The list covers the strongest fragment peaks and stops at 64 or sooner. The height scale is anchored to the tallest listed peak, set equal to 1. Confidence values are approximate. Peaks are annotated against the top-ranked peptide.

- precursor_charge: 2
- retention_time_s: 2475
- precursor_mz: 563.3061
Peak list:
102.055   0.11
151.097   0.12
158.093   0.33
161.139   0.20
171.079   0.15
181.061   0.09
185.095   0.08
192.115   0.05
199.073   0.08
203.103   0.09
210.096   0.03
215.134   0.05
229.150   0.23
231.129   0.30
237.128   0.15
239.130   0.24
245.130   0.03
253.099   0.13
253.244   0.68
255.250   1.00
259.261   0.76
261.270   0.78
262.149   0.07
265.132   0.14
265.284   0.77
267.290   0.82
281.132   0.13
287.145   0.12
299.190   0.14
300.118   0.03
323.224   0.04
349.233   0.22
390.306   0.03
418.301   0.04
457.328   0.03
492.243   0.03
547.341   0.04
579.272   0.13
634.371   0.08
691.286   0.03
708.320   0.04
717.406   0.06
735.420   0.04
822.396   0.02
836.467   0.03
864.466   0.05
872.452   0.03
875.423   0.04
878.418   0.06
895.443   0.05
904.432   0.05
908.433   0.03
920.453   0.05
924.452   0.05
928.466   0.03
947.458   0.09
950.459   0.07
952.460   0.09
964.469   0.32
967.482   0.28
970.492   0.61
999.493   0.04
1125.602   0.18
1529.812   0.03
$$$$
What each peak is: 102.055 is immonium E, 158.093 is y1-17, 262.149 is y2, 281.132 is y5-18^2+, 390.306 is a1, 418.301 is b1, 492.243 is y4, 547.341 is b2, 579.272 is y5, 634.371 is b3, 691.286 is y6-17, 708.320 is y6, 717.406 is b4-18, 735.420 is b4, 836.467 is a5, 864.466 is b5, 1125.602 is parent
ID: (tmtpro)-LESTESR (prob. 0.90)
PTMs: a TMTpro tag on the N-terminus
Chemical formula: C40[13C]7H81N11[15N]2O18
Precursor error: -1.9 ppm

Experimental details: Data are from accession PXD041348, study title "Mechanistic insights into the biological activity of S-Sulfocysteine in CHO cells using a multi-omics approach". The sample was sourced from Cricetulus griseus. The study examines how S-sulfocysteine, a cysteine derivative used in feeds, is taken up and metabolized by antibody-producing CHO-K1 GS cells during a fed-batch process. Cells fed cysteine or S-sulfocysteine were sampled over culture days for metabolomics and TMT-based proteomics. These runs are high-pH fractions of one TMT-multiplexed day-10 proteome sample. Conditions of this sample: run type: fraction series; strain: CHO-K1 GS; material: cells; extract: tryptic peptides, high pH reversed-phase fraction; fraction: fraction 1. The digest was prepared with trypsin. The experiment used timsTOF Pro as its mass spectrometer.